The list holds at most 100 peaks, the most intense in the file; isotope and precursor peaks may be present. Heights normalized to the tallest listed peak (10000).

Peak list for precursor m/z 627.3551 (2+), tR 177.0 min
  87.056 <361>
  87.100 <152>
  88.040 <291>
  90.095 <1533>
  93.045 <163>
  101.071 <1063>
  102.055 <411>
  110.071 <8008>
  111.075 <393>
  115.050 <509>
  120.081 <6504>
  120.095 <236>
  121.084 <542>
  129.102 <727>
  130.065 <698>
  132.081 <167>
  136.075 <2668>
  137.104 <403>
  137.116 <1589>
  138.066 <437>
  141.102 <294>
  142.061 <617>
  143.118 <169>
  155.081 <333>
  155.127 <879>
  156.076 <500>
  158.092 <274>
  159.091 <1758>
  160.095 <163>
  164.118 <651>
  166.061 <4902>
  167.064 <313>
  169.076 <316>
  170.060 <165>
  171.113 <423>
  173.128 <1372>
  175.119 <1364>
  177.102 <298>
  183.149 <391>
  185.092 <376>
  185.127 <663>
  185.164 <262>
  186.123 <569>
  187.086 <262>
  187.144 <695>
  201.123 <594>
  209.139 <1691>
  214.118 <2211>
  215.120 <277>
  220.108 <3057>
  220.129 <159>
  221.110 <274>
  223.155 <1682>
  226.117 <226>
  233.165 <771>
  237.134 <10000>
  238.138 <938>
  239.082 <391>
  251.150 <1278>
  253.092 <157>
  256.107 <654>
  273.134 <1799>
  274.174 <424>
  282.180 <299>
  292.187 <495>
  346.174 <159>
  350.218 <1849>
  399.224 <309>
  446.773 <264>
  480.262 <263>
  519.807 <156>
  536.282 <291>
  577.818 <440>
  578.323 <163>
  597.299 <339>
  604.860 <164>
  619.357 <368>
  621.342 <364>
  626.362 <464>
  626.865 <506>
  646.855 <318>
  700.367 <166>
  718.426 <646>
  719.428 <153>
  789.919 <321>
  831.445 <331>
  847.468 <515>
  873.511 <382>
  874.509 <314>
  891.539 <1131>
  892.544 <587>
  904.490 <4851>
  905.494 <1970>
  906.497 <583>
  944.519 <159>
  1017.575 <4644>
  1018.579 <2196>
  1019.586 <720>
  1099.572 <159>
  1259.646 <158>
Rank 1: VHIGQ[+0.9840]VIMSIR
Probability correct: 99%
Alternatives: none close
Error: -0.4 ppm
Intensity explained: 43%
Stretches of unproven order: I7-I10
Ion assignments: 175.119: y1+; 619.357: y5+; 718.426: y6+; 847.468: y7+; 904.490: y8+; 1017.575: y9+; 577.818: y10++; 237.134: b2+; 350.218: b3+; 536.282: b5+; 158.092: y1-NH3+; 209.139: a2+; 399.224: int IGQ[+0.9840]V; 110.071: H immonium; 111.075: H immonium isotope; 238.138: b2+ isotope; 578.323: y10++ isotope; 719.428: y6+ isotope; 905.494: y8+ isotope; 906.497: y8+ 2nd isotope; 1018.579: y9+ isotope; 1019.586: y9+ 2nd isotope

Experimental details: The sample is from Homo sapiens. The sample: material: ectopic endometriotic stromal cells; method: SILAC spike-in standard, Q Exactive LC-MS/MS. Digest: trypsin. Fragmentation = HCD.